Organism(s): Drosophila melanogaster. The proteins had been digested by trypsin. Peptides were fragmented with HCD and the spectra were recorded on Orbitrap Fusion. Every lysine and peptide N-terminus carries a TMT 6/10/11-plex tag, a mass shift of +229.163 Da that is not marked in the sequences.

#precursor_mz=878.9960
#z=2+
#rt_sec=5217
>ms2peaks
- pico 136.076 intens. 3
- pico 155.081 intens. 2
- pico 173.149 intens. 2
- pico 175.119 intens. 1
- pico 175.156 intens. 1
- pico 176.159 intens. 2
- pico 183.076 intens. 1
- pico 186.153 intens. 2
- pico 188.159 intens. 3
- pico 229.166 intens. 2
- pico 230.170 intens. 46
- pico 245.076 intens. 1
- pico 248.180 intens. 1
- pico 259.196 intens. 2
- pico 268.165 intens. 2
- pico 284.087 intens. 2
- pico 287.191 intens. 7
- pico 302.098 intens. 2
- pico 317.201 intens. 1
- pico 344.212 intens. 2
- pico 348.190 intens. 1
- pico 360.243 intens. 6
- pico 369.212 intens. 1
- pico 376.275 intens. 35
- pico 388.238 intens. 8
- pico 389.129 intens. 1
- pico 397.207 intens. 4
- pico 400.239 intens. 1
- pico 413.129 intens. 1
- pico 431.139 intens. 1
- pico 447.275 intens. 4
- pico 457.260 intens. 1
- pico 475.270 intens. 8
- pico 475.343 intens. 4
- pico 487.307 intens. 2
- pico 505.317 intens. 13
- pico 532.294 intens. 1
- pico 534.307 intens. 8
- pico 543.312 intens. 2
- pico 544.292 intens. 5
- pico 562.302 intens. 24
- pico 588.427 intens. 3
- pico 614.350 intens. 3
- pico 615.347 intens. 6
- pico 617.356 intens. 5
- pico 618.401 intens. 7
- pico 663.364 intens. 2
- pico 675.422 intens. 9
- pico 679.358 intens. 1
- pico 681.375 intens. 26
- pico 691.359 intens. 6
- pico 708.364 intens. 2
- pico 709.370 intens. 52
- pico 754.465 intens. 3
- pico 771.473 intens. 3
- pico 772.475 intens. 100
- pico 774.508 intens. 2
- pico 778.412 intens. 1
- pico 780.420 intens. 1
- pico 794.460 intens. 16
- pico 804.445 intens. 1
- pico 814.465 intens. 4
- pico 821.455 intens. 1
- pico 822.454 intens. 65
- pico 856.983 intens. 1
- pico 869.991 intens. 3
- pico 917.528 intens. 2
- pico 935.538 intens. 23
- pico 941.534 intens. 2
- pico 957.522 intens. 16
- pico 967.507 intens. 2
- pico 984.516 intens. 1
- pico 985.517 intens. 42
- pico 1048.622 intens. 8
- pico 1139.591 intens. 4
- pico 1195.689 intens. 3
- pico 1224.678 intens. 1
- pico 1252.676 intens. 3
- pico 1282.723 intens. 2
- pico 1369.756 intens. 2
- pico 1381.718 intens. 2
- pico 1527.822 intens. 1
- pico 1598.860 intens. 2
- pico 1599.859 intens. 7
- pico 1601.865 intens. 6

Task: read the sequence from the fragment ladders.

Precursor neutral mass is 1755.977 Da (m/z 878.9960, charge state 2+).

y ladder as read from the C-terminus, with water plus a proton (19.018) as the base:
y1 376.275: +357.257 = K(+229.16)
y2 505.317: +129.042 = E
y3 618.401: +113.084 = L/I
y4 675.422: +57.021 = G
y5 772.475: +97.053 = P
y6 935.538: +163.063 = Y
y7 1048.622: +113.084 = L/I
y8 1195.689: +147.067 = F
y9 1282.723: +87.034 = S
y10 1369.756: +87.033 = S
Interval from the last y ion to the full peptide (MH+): 387.23 = a mass that would fit A + S, or G + T, after taking off the terminal +229.16

In the b series, reading runs from the N-terminus and begins at a proton (1.007):
b1 287.191: +286.184 = G with the terminal +229.16
b2 388.238: +101.047 = T
b3 475.270: +87.032 = S
b4 562.302: +87.032 = S
b5 709.370: +147.068 = F
b6 822.454: +113.084 = L/I
b7 985.517: +163.063 = Y
b9 1139.591: +154.074 = a mass that would fit G + P
b10 1252.676: +113.085 = L/I
b11 1381.718: +129.042 = E
Final b -> MH+ less water: 357.26 = K(+229.16)

The peptide that matches is GTSSFLYPGLEK, with a calculated mass of 1755.981 Da. Note that the steps do not separate L from I.

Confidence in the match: 0.99
Fragment assignments:
136.076  imm(Y)
155.081  internal PG
230.170  tag ion
259.196  a1+
268.165  internal PGL
287.191  b1+
348.190  internal SFL
360.243  a2+
376.275  y1+
388.238  b2+
397.207  internal PGLE
447.275  a3+
457.260  b3-H2O+
475.270  b3+
487.307  y2-H2O+
505.317  y2+
534.307  a4+
544.292  b4-H2O+
562.302  b4+
618.401  y3+
675.422  y4+
681.375  a5+
691.359  b5-H2O+
709.370  b5+
754.465  y5-H2O+
772.475  y5+
794.460  a6+
804.445  b6-H2O+
822.454  b6+
869.991  p-H2O++
917.528  y6-H2O+
935.538  y6+
957.522  a7+
967.507  b7-H2O+
985.517  b7+
1048.622  y7+
1139.591  b9+
1195.689  y8+
1224.678  a10+
1252.676  b10+
1282.723  y9+
1369.756  y10+
1381.718  b11+